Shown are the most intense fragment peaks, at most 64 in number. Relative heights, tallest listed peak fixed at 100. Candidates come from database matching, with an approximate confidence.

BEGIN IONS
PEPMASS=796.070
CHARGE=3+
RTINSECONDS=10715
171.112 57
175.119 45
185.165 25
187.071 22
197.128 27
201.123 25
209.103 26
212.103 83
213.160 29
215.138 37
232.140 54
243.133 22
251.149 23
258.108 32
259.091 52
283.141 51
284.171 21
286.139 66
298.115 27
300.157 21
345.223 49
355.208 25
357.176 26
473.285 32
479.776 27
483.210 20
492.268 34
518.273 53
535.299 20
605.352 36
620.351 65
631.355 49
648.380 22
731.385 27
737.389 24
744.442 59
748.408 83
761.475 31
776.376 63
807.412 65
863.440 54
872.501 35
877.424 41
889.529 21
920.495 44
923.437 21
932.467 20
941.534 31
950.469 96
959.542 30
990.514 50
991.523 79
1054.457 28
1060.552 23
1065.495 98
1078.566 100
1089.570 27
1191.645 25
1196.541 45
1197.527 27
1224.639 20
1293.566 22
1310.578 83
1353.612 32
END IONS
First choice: QGVLHLLQSVNMDSDQFQLGR with an M+1 precursor, probability 90%
Intensity explained: 48%
Bond coverage: 15 of 20
Source protein: Unconventional myosin-Ie (MYO1E, Q12965)
Protein's organism: Homo sapiens
Measured neutral mass: 2385.188 Da (M+1 peak)
Interpreted peaks: y1 (175.119) | y2 (232.140) | y3 (345.223) | y4 (473.285) | y5 (620.351) | y6 (748.408) | y7 (863.440) | y8 (950.469) | y9 (1065.495) | y10 (1196.541) | y11 (1310.578) | b5 (535.299) | b6 (648.380) | b7 (761.475) | b8 (889.529) | y6-NH3 (731.385) | y8-H2O (932.467) | y11-NH3 (1293.566) | b5-NH3 (518.273) | b6-NH3 (631.355) | b7-NH3 (744.442) | b8-NH3 (872.501) | b9-NH3 (959.542) | b9-H2O^2 (479.776) | internal LG (171.112) | internal VL-CO (185.165) | internal VL (213.160) | internal LH (251.149)

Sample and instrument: The biological source of the sample is Homo sapiens. Sample conditions: material: colon mucosa biopsy; clinical group: rheumatoid arthritis, gastrointestinal healthy; method: label-free LC-MS/MS, Q Exactive Plus, positive DDA. Proteins were cut into peptides with trypsin. Dissociation method: HCD.